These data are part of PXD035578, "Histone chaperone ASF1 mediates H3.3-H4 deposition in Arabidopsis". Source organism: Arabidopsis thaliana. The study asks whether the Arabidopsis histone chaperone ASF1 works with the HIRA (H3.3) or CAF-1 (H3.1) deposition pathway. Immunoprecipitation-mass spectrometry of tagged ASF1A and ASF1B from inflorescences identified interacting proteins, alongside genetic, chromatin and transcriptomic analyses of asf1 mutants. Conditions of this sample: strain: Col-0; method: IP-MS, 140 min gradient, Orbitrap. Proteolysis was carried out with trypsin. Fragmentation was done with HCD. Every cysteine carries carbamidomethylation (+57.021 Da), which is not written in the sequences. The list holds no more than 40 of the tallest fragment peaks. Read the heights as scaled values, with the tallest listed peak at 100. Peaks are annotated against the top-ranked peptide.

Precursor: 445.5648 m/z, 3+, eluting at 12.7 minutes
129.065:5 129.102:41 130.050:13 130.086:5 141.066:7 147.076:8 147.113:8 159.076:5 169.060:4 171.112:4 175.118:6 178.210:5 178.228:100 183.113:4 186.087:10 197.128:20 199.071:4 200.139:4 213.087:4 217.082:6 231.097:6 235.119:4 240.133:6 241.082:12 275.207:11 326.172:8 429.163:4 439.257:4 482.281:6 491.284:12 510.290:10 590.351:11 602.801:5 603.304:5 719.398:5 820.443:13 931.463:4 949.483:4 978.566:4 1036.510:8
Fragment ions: 147.113 = y(1); 275.207 = y(2); 491.284 = y(4); 590.351 = y(5); 719.398 = y(6); 820.443 = y(7); 949.483 = y(8); 1036.510 = y(9); 171.112 = b(2); 129.102 = y(1)-H2O; 130.086 = y(1)-NH3; 931.463 = y(8)-H2O; 200.139 = a(3); 186.087 = internal GGA
First choice: IGGASETEVSEKK
Chance of being right: 0.99
Also possible: nothing close
Modified residues: none
Molecular formula: C55H95N15O23
Calculated monoisotopic mass: 1333.6725 Da
Precursor error: +0.0 ppm
Share of listed intensity explained: 35%
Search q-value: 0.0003
Residues the ladder does not order: I1-G2, G3-A4, S10-E11